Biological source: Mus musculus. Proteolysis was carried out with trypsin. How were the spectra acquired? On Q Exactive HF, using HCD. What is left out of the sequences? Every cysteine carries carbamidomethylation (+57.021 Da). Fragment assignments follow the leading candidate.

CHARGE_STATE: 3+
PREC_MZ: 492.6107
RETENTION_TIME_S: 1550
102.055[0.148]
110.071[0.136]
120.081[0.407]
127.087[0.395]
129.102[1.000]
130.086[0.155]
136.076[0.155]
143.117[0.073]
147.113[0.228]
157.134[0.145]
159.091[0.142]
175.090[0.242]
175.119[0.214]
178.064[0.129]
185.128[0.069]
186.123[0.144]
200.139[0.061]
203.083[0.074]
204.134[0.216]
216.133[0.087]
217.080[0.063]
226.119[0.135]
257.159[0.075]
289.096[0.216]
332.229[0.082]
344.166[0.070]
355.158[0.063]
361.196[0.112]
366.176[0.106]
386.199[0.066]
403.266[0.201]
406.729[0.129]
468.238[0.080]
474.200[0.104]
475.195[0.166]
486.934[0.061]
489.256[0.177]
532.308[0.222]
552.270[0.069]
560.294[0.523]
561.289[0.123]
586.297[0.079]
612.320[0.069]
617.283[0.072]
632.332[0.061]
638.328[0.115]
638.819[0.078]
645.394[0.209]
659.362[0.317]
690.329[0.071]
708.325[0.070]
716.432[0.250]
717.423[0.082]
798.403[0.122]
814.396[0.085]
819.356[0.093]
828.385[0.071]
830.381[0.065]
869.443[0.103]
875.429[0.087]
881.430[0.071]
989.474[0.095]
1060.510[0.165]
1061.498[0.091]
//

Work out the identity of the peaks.
* 129.102 = y_1-H2O
* 120.081 = b_2-H2O²⁺
* 716.432 = y_7
* 147.113 = y_1
* 532.308 = y_5
* 645.394 = y_6
* 403.266 = y_4
* 130.086 = y_1-NH3
* 102.055 = imm(E)
* 814.396 = b_7-NH3
* 332.229 = y_3
* 468.238 = b_4-NH3
* 257.159 = b_2
* 386.199 = b_3
* 632.332 = b_5
* 486.934 = p-NH3³⁺

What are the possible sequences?
QKEVFQALEAGKK
Confidence: confident, 98%